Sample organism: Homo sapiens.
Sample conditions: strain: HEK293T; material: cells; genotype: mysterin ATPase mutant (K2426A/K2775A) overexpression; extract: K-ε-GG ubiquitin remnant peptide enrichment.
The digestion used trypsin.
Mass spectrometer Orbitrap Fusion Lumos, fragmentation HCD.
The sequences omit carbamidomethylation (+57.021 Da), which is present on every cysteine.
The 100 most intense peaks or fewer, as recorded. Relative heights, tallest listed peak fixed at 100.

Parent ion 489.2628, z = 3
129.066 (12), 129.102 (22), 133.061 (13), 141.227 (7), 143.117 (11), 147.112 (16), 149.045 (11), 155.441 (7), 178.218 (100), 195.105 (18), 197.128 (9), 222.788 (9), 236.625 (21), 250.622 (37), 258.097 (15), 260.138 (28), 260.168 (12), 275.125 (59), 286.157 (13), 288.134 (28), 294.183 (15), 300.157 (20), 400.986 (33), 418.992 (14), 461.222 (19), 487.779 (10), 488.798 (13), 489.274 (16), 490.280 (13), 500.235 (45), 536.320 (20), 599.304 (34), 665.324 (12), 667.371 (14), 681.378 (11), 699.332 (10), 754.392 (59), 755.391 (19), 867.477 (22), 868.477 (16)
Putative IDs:
* HHPQVLSMK[+114.0429]FK, 0.99
Chemical formula: C66H104N20O16S
Calculated mass: 1464.7660 Da
Mass error: +0.4 ppm
Share of listed intensity explained: 47%
Bond coverage: 7 of 10
Protein match: Bifunctional purine biosynthesis protein ATIC (ATIC, P31939)
Residues: 469-479
Species: Homo sapiens
Ion assignments:
y1-H2O+	129.102
y1+	147.112
b4++	250.622
b2+	275.125
y2+	294.183
b5++	300.157
SMK[+114.0429] internal	461.222
b4+	500.235
y3+	536.320
b5+	599.304
y5+	754.392
y5+ M+1	755.391
y6+	867.477
y6+ M+1	868.477